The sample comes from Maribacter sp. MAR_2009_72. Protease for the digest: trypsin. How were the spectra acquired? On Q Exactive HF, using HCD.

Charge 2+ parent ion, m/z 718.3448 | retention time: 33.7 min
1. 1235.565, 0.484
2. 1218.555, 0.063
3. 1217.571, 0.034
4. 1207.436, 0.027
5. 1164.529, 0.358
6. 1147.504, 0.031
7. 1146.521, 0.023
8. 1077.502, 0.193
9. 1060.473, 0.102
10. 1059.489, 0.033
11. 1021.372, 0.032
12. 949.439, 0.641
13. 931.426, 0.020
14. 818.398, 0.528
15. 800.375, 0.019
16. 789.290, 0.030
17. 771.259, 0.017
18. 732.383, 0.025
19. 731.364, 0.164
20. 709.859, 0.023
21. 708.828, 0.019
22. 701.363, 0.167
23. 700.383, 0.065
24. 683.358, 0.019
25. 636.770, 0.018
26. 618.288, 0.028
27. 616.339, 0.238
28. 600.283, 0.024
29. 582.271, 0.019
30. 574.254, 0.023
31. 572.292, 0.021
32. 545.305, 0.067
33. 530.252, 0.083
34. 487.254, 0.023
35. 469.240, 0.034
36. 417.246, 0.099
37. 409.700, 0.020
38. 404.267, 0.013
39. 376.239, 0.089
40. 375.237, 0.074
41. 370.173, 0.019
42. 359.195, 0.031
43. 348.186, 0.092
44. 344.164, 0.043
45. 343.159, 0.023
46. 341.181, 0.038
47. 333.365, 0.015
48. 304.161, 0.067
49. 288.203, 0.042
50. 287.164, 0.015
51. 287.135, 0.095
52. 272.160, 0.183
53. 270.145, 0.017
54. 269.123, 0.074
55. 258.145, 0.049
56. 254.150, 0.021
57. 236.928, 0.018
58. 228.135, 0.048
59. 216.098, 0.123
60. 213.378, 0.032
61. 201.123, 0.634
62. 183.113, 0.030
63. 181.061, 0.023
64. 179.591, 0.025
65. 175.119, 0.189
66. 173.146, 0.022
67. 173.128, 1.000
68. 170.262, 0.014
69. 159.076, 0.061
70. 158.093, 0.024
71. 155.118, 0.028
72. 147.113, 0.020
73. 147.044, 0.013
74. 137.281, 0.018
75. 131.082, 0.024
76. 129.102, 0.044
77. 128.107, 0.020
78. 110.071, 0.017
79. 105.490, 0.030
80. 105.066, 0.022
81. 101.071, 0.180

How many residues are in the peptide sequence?
Its length is 13 residues.

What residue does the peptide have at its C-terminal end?
Arginine, symbol R.

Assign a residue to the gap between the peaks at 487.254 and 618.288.
The gap is 131.034, which matches methionine (M), residue mass 131.040.

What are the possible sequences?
{"TVASQMSDAQLER": 0.99}

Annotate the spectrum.
173.128 (a2), 949.439 (y8), 201.123 (b2), 818.398 (y7), 1235.565 (y11), 1164.529 (y10), 616.339 (y5), 1077.502 (y9), 175.119 (y1), 272.160 (b3), 101.071 (imm Q), 731.364 (y6), 216.098 (internal SQ), 1060.473 (y9-NH3), 417.246 (y3), 287.135 (y2-NH3), 530.252 (y9-H2O(2+)), 304.161 (y2), 545.305 (y4), 1218.555 (y11-NH3), 159.076 (internal AS), 258.145 (internal VAS), 341.181 (b4-H2O), 1217.571 (y11-H2O), 469.240 (b5-H2O), 1059.489 (y9-H2O), 359.195 (b4), 1147.504 (y10-NH3), 183.113 (b2-H2O), 618.288 (b6), 600.283 (b6-H2O), 131.082 (internal AS-CO), 158.093 (y1-NH3), 1146.521 (y10-H2O), 574.254 (y10-NH3(2+)), 487.254 (b5), 254.150 (b3-H2O), 409.700 (y7(2+)), 931.426 (y8-H2O), 800.375 (y7-H2O)

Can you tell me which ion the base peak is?
The m/z 173.128 peak is a2, meaning the first 2 residues (TV), charge 1+, minus CO.